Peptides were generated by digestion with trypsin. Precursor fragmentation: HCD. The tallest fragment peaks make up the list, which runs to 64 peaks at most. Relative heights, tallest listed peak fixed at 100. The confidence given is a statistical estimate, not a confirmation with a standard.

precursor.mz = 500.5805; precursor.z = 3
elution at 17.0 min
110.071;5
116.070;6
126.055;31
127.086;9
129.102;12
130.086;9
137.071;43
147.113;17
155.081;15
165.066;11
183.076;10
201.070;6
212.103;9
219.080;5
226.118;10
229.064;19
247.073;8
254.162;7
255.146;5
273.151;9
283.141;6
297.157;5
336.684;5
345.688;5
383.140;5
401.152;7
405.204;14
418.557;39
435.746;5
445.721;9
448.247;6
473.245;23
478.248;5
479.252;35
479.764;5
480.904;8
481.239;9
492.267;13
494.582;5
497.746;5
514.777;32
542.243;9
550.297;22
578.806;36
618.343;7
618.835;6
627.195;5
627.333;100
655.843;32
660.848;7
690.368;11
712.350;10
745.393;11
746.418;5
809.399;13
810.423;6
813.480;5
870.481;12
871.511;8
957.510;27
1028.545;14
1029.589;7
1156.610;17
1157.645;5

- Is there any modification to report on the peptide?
  Yes, list acetylation on the N-terminus and oxidation on M1.

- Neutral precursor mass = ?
  Take the m/z, subtract 1.00728, multiply what remains by 3, and you get 1498.720 Da.

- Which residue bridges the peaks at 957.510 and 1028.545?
  The separation is 71.035, consistent with alanine (A) at residue mass 71.037.

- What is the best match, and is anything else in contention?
  (ac)-M(ox)GPGAASGGERPNLK
Certainty: firm, 99%
Other possibilities: n/a

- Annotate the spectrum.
  127.086 (int GP-CO), 129.102 (y1-H2O+), 130.086 (y1-NH3+), 147.113 (y1+), 155.081 (int GP), 183.076 (b2-CH4SO+), 212.103 (int PN), 219.080 (a2+), 226.118 (int PGA), 229.064 (b2-H2O+), 247.073 (b2+), 254.162 (int RP), 283.141 (int GPGA), 297.157 (int PGAA), 383.140 (b4-H2O+), 401.152 (b4+), 418.557 (y13+++), 435.746 (y8++), 479.252 (y9++), 494.582 (precursor-H2O+++), 514.777 (y10++), 550.297 (y11++), 578.806 (y12++), 627.333 (y13++), 655.843 (y14++), 870.481 (y8+), 957.510 (y9+), 1028.545 (y10+), 1156.610 (y12+)